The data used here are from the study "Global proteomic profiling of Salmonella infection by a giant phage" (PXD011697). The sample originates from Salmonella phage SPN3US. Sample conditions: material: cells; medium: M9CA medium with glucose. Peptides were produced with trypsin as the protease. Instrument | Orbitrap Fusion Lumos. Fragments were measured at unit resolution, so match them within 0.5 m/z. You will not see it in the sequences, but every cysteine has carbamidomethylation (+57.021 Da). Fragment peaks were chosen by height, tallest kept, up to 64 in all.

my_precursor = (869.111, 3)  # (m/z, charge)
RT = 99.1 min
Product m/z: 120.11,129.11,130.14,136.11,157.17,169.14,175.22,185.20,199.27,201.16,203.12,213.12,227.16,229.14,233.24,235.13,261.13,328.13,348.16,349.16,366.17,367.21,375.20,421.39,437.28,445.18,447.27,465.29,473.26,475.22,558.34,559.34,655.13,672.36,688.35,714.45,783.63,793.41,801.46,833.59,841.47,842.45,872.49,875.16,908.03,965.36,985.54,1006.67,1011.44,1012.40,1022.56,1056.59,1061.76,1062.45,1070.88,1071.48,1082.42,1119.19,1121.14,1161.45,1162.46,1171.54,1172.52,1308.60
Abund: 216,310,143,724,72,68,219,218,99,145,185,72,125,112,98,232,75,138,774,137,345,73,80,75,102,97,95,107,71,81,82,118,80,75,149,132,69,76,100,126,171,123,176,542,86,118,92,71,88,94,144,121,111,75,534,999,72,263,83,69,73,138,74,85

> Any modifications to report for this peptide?
No, nothing to report.

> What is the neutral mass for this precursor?
2604.311 Da; that is (m/z − 1.00728) times 3.

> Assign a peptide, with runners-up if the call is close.
TTYVPDDFTGSLHDALAIETLGIR
Est. probability: 99%

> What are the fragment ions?
120.11,immonium F
136.11,immonium Y
157.17,y1-H2O
175.22,y1 or a2
203.12,b2
233.24,b4^2
328.13,y3-NH3
348.16,b3-H2O
366.17,b3
367.21,b3 13C
447.27,b4-H2O
465.29,b4
559.34,y5
655.13,y12^2
688.35,y6
714.45,y20^3
783.63,y15^2
801.46,y7
872.49,y8
965.36,y18^2
985.54,y9
1012.40,a9
1022.56,y19^2
1056.59,y10
1071.48,y20^2
1171.54,y11
1172.52,y11 13C
1308.60,y12

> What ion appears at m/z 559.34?
It is y5 at m/z 559.34: the last 5 residues (TLGIR), charge 1+.